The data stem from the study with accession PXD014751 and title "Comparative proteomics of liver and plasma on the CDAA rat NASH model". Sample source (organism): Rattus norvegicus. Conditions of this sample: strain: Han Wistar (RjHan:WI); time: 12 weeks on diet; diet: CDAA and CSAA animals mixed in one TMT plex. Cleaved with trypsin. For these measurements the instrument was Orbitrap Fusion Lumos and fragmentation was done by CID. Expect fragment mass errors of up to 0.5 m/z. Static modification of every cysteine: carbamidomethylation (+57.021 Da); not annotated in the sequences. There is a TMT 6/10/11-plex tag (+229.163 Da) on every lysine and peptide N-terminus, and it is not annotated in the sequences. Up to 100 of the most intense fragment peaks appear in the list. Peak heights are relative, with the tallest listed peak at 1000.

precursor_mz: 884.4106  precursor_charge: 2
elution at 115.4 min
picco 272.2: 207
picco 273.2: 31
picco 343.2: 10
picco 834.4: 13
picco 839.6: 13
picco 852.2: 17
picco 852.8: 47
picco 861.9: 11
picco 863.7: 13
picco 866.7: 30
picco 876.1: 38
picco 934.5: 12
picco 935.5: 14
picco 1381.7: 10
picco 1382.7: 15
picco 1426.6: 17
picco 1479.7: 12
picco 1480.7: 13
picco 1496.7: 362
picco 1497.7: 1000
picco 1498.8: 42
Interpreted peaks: y2 +PR 272.2, y7 834.4, b7 934.5, b11 1381.7, b12 +D 1496.7, b12-NH3 1479.7, b12-NH3 M+1 1480.7
Top candidate: ISGFGNECASEDPR (prob. 0.90)
Modifications: only the fixed ones | Elemental formula: C70[13C]4H115N20[15N]O27S | Precursor error: -1.7 ppm | Cleavages seen: 3 of 13 | Precursor neutral mass: 1766.807 Da | Termini: one end was not made by the enzyme